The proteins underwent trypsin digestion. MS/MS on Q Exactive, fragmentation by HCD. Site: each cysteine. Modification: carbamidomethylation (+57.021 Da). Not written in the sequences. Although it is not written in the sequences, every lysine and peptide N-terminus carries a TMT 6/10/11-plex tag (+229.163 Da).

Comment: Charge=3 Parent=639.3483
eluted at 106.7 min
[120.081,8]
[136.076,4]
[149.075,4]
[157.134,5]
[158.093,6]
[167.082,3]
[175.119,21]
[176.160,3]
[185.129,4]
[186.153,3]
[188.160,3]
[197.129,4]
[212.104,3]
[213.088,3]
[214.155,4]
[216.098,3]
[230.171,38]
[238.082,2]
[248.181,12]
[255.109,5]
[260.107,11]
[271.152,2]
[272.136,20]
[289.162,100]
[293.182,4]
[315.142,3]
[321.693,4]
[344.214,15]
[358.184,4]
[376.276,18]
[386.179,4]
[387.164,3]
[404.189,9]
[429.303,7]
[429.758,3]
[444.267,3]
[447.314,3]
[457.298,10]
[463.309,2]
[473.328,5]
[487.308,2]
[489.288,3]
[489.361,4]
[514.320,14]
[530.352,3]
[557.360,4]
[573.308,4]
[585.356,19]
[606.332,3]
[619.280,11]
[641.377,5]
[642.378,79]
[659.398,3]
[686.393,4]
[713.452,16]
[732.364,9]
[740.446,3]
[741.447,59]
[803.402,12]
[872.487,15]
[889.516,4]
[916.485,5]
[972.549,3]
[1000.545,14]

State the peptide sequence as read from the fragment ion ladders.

Converting the precursor at m/z 639.3483 (3+) to neutral mass gives 1915.023 Da.

y-ion series, C-terminus onward, starting at 19.018 (water plus a proton):
y1 175.119: +156.101 = R
y2 289.162: +114.043 = N
y3 404.189: +115.027 = D
y5 619.280: +215.091 = a mass that would fit N + T, or Q + S
y6 732.364: +113.084 = L/I
y7 803.402: +71.038 = A
y8 916.485: +113.083 = L/I
From the end of the y ladder to the whole peptide (MH+): 999.55 = an open gap

Take a proton (1.007) as the start and read the b series from the N-terminus:
b1 344.214: +343.207 = N with the terminal +229.16
b2 457.298: +113.084 = L/I
b3 514.320: +57.022 = G
b4 585.356: +71.036 = A
b5 642.378: +57.022 = G
b6 741.447: +99.069 = V
b7 872.487: +131.040 = M
b8 1000.545: +128.058 = Q

So far the sequence reads NLGAGVMQLAL<215.091>DNR, with masses in place of the unread parts. Mass does not tell L from I, so L stands for either.

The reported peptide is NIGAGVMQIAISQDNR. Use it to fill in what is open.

215.091 Da is SQ, whose residues add up to 215.091.
Total: 1915.015 Da calculated, 1915.023 Da from the precursor.

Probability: 99%
Peak labels: 175.119 y1 +R, 289.162 y2 +N, 404.189 y3 +D, 619.280 y5 +SQ, 732.364 y6 +I, 803.402 y7 +A, 916.485 y8 +I, 344.214 b1 +N, 457.298 b2 +I, 514.320 b3 +G, 585.356 b4 +A, 642.378 b5 +G, 741.447 b6 +V, 872.487 b7 +M, 1000.545 b8 +Q, 158.093 y1-17, 271.152 y2-18, 272.136 y2-17, 386.179 y3-18, 387.164 y3-17, 429.303 a2, 557.360 a4, 713.452 a6, 972.549 a8, 157.134 internal IA-28, 185.129 internal IA, 216.098 internal SQ, 260.107 internal MQ, 230.171 intact tag